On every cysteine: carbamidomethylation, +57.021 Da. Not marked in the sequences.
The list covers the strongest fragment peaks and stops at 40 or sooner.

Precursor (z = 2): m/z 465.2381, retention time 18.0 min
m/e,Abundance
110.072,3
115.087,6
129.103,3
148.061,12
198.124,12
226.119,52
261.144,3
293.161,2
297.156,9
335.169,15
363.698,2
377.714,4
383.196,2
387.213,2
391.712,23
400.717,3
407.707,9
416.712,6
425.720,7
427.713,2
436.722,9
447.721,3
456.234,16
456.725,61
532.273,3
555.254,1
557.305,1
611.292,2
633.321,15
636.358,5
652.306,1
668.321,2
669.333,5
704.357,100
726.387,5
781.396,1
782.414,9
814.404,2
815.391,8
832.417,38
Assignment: PQATRDLE, 0.99
Precursor error: +0.3 ppm
Explained intensity: 87%
Cleavages seen: 6 of 7
Precursor neutral mass: 928.462 Da
Order taken from the database: R5-D6
Labelled peaks: 148.061 [y1] | 261.144 [y2] | 532.273 [y4] | 633.321 [y5] | 704.357 [y6] | 832.417 [y7] | 416.712 [y7++] | 226.119 [b2] | 297.156 [b3] | 669.333 [b6] | 335.169 [b6++] | 782.414 [b7] | 391.712 [b7++] | 814.404 [y7-H2O] | 815.391 [y7-NH3] | 407.707 [y7-H2O++] | 652.306 [b6-NH3] | 383.196 [b7-NH3++] | 198.124 [a2] | 456.234 [p-H2O++] | 456.725 [p-NH3++]

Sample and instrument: Recorded for this sample: run type: standard. Dissociation method: HCD. Origin: chemical peptide synthesis.